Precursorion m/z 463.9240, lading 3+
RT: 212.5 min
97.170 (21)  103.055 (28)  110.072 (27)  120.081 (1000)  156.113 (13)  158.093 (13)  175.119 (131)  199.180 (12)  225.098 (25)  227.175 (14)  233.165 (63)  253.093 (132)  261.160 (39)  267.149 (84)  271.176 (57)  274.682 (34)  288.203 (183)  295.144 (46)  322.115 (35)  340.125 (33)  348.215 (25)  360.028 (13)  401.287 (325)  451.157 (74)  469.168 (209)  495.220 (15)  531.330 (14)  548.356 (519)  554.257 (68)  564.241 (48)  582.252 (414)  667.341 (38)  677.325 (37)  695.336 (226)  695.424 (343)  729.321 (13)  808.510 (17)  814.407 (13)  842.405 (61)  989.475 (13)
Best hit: DHSELLFFILR
Probability: 0.99
Mods: none | Elemental formula: C66H100N16O17 | Calculated monoisotopic mass: 1388.7452 Da | Matched intensity: 98%
Assignments: 175.119 [y1] | 288.203 [y2] | 401.287 [y3] | 548.356 [y4] | 274.682 [y4++] | 695.424 [y5] | 348.215 [y5++] | 808.510 [y6] | 253.093 [b2] | 340.125 [b3] | 469.168 [b4] | 582.252 [b5] | 695.336 [b6] | 842.405 [b7] | 989.475 [b8] | 158.093 [y1-NH3] | 271.176 [y2-NH3] | 531.330 [y4-NH3] | 322.115 [b3-H2O] | 451.157 [b4-H2O] | 564.241 [b5-H2O] | 677.325 [b6-H2O] | 225.098 [a2] | 554.257 [a5] | 667.341 [a6] | 814.407 [a7] | 199.180 [LL-CO internal] | 227.175 [LL internal] | 233.165 [LF-CO internal] | 261.160 [LF internal] | 267.149 [FF-CO internal] | 295.144 [FF internal] | 110.072 [imm(H)] | 120.081 [imm(F)]

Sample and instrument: Source species: Drosophila melanogaster. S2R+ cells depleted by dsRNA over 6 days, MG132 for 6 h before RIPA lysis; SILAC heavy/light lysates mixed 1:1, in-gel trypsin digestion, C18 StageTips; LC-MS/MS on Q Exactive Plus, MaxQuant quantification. Recorded for this sample: strain: S2R+; material: cells; genotype: control knockdown (lacZ dsRNA). Proteins were cut into peptides with trypsin. Peptides were fragmented with HCD and the spectra were recorded on Q Exactive Plus.